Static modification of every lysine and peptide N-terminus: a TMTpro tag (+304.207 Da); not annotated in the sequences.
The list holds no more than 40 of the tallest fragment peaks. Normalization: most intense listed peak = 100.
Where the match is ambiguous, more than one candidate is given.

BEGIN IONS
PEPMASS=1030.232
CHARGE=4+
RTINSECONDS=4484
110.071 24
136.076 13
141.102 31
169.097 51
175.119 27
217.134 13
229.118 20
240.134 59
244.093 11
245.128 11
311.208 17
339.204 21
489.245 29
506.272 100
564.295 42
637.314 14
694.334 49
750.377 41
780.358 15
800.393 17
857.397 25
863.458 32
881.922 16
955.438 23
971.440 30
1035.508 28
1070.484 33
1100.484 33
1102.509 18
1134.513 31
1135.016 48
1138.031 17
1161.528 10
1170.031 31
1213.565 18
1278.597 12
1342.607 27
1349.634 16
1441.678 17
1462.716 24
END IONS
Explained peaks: 175.119 [y1] | 506.272 [y4] | 637.314 [y5] | 694.334 [y6] | 857.397 [y7] | 971.440 [y8] | 1100.484 [y9] | 1213.565 [y10] | 1342.607 [y11] | 1441.678 [y12] | 564.295 [b3] | 750.377 [b4] | 863.458 [b5] | 1035.508 [b7] | 1278.597 [b9] | 1349.634 [b10] | 1462.716 [b11] | 800.393 [b12^2] | 881.922 [b13^2] | 955.438 [b14^2] | 1070.484 [b16^2] | 1134.513 [b17^2] | 1170.031 [b18^2] | 489.245 [y4-NH3] | 1161.528 [b18-NH3^2] | 141.102 [int AP-CO] | 169.097 [int AP] | 217.134 [int PF-CO] | 229.118 [int VE] | 240.134 [int APA] | 244.093 [int DQ] | 245.128 [int PF] | 339.204 [int PAAV] | 110.071 [imm H] | 136.076 [imm Y] | 1135.016 [b17^2 M+1]
Proposed sequence: GSDWLGDQDAIHYM(+15.99)TEQAPAAVVELENYGMPFSR
Match confidence: 99%
Modified residues: oxidation on M14
Chemical formula: C175[13C]7H270N44[15N]2O59S2
Calculated monoisotopic mass: 4116.9158 Da
Bond coverage: 23 of 33
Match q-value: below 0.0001
Protein's organism: Homo sapiens
Stretches of unproven order: G1-D3, G6-D7, Q8-D9, T15-E16, P19-V22, P31-S33

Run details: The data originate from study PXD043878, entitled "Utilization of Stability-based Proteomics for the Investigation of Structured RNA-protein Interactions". Material from Homo sapiens was analysed. Sample details: strain: LNCaP; material: nuclear lysate. Protease: trypsin. Acquisition details: instrument Orbitrap Exploris 480, fragmentation HCD.